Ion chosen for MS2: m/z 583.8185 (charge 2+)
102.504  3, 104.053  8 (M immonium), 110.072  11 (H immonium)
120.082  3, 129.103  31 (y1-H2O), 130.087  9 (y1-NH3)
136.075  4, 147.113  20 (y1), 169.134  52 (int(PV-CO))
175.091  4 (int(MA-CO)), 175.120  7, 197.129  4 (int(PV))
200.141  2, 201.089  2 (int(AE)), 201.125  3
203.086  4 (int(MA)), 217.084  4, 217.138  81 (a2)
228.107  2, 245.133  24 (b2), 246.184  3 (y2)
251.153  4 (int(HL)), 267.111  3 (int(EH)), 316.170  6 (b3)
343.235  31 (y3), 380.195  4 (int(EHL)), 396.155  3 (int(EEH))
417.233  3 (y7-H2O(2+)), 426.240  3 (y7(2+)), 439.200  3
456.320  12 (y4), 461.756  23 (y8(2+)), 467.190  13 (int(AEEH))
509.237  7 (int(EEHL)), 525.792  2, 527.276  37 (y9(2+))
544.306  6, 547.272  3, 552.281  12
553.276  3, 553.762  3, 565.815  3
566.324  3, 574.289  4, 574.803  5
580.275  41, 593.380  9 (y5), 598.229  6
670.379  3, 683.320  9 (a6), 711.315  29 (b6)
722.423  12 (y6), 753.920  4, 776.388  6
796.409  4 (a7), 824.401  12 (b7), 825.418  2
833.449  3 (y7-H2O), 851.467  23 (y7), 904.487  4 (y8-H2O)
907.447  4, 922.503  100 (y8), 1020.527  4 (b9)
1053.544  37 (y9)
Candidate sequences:
1) IMAEEHLPVK	99%
Monoisotopic mass: 1165.6165 Da
Error: +5.1 ppm
Matched intensity: 82%
Source protein: Multidrug resistance protein, putative (DVU_0061, Q72G02)
Protein positions: 421-430
Species: Nitratidesulfovibrio vulgaris
Residues whose order the peaks leave open: none

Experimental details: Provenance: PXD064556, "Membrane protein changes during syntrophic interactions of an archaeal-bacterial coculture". Species in the dataset: Nitratidesulfovibrio vulgaris str. Hildenborough and Methanococcus maripaludis S2. The study examines how membrane proteins change when the methanogenic archaeon Methanococcus maripaludis grows in syntrophic coculture with the bacterium Desulfovibrio vulgaris. Monocultures of each partner and cocultures were grown anaerobically in CCMA medium to stationary phase, in 5 biological replicates each, and analysed by label-free proteomics. Experimental condition: material: whole cells; medium: CCMA medium, anaerobic, 37 °C; time: stationary phase. Protein digestion was performed with trypsin. MS/MS on Orbitrap Exploris 480, fragmentation by HCD.